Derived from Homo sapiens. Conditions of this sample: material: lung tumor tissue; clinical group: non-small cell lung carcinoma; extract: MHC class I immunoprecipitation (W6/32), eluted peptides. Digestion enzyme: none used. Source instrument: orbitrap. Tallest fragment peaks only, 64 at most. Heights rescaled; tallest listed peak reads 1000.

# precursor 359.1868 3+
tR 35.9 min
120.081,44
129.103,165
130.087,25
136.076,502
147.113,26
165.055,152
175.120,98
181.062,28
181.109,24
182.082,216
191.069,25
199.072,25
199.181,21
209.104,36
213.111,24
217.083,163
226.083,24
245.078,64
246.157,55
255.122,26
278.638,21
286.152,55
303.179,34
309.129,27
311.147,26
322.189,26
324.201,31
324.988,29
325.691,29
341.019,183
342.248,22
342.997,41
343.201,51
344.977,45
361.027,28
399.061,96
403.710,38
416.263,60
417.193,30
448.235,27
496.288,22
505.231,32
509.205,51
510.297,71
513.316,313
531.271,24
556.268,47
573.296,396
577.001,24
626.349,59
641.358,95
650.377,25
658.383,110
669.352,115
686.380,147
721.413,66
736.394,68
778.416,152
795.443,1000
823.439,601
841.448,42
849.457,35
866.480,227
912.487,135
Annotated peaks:
mz,ion
182.08,y1
286.15,b2
417.19,b3
573.30,b4
686.38,b5
823.44,b6
556.27,b4-NH3
278.64,b4-NH3^2
669.35,b5-NH3
403.71,b6-NH3^2
658.38,a5
795.44,a6
322.19,int(IHA)
136.08,imm(Y)
Leading candidate: REMRIHAY
Match confidence: 0.99
Next best: none in contention
Modified residues: none; Molecular formula: C46H74N16O12S; Cleavages seen: 6 of 7; Protein: 26S proteasome non-ATPase regulatory subunit 6 (PSMD6, Q15008); Species: Homo sapiens; Precursor neutral mass: 1074.539 Da; Order taken from the database: R1-E2
Apparently also in the isolation window: KLLAHPLQR (3+), giving y1 175.12, y2 303.18, y3 416.26, y4 513.32, y5 650.38, y6 721.41